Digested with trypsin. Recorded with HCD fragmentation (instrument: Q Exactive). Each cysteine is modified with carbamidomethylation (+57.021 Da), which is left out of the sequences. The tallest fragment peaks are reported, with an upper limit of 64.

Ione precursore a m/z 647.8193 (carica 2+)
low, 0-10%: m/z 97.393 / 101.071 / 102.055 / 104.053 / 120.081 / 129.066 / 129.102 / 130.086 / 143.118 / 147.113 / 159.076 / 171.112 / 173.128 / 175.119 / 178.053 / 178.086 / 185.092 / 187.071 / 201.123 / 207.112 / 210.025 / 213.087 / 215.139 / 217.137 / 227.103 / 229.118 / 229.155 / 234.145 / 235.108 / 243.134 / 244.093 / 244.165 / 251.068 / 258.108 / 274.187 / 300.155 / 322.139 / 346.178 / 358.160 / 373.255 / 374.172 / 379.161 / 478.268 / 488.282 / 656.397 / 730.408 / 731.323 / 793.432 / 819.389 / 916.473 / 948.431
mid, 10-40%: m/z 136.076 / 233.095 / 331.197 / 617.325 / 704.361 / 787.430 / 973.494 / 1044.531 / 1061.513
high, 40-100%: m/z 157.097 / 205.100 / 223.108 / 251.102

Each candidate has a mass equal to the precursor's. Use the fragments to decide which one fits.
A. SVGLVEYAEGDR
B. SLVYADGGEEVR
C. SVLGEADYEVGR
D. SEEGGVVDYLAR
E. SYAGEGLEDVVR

Answer: E

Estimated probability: 99%
Ions assigned: a(2) = 223.11; b(2) = 251.10; y(7) = 787.43; y(9) = 973.49; y(10) = 1044.53; Imm-Y = 136.08; y(5) = 617.33; int. GL-28 = 143.12; y(4) = 488.28; y(1) = 175.12; b(3) = 322.14; y(3) = 373.26; int. LE = 243.13; int. AG-28 = 101.07; y(8) = 916.47; int. LE-28 = 215.14; y(6) = 730.41; int. GE = 187.07; int. GL = 171.11; int. AG = 129.07; Imm-E = 102.06; int. AGE = 258.11; int. YA = 235.11; int. LED = 358.16; y(2) = 274.19; int. EGL = 300.16; int. YA-28 = 207.11; b(4) = 379.16; int. GEG = 244.09; int. GE-28 = 159.08